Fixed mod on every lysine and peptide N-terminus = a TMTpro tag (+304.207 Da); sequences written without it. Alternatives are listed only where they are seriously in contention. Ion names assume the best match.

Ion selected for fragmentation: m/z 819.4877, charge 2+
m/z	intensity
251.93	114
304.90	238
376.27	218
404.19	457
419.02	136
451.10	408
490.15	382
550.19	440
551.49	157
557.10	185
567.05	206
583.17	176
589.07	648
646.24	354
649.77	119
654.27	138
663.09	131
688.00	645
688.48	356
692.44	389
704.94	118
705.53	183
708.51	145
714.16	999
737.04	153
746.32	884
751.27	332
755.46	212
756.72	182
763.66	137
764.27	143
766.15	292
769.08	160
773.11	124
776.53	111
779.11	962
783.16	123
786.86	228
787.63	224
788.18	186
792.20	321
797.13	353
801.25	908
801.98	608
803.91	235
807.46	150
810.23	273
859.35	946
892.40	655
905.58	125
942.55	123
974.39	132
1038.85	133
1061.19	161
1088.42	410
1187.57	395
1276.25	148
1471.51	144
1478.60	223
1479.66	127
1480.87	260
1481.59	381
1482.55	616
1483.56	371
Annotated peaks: 779.11: b5, 859.35: y5, 746.32: y4, 892.40: b6, 550.19: y2, 1088.42: b8, 451.10: y1, 1187.57: b9, 490.15: b2, 646.24: b4-H2O, 810.23: precursor-H2O(2+), 974.39: y6
Peptide call: GQSSDLPVVK (prob. 0.99)
PTMs: only the fixed ones
Molecular formula: C60[13C]14H126N14[15N]4O22
Theoretical neutral mass: 1636.9645 Da
Precursor error: -2.2 ppm
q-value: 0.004
Termini: one end was not made by the enzyme
Stretches of unproven order: G1-Q2, P7-V8

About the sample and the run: Origin (species): Bacillus phage SPO1. The study asks which proteins in Bacillus phage SPO1-infected cell lysate bind the bacterial immune signal 3′3′-cGAMP, as part of discovering the anti-CBASS protein Acb4. Lysates were incubated with buffer, 3′3′-cGAMP or 3′3′-cGG, heated across a temperature gradient, and the soluble proteins were compared by TMT-multiplexed proteome integral solubility alteration (PISA) proteomics. Experimental condition: material: phage-infected cell lysate; extract: soluble protein after heat treatment (PISA); multiplexed conditions: buffer control, 3′3′-cGAMP 200 µM, 3′3′-cGG 200 µM; heat gradient 48–58 °C. enzyme=trypsin. The instrument in this experiment was Orbitrap Eclipse; ions were fragmented by CID. Fragments were measured at unit resolution, so match them within 0.5 m/z.